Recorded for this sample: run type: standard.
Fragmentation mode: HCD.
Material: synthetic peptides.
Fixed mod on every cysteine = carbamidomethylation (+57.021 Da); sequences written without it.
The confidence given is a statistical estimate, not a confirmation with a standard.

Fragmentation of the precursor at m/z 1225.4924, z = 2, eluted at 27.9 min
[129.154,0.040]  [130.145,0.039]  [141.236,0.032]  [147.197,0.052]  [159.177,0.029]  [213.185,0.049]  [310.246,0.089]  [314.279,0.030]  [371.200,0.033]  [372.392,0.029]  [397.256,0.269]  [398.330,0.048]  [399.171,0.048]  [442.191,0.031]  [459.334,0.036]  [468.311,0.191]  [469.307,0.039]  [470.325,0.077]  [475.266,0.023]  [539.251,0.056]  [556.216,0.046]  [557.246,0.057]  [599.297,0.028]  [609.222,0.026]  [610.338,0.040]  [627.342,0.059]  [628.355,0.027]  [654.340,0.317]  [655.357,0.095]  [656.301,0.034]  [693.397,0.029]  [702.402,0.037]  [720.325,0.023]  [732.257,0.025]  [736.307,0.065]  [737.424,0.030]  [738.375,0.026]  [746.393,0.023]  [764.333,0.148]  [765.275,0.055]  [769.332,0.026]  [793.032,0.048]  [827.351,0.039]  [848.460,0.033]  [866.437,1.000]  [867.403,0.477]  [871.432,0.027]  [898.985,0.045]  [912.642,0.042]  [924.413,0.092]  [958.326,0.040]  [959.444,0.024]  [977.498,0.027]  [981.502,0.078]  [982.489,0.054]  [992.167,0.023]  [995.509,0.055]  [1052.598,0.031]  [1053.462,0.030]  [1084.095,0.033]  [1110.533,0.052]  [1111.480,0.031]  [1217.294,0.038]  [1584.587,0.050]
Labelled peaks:
442.191 → b5+
764.333 → b8+
1584.587 → b16+
Top hit: APDTGNAHCADCGAADPDWASYK, 0.60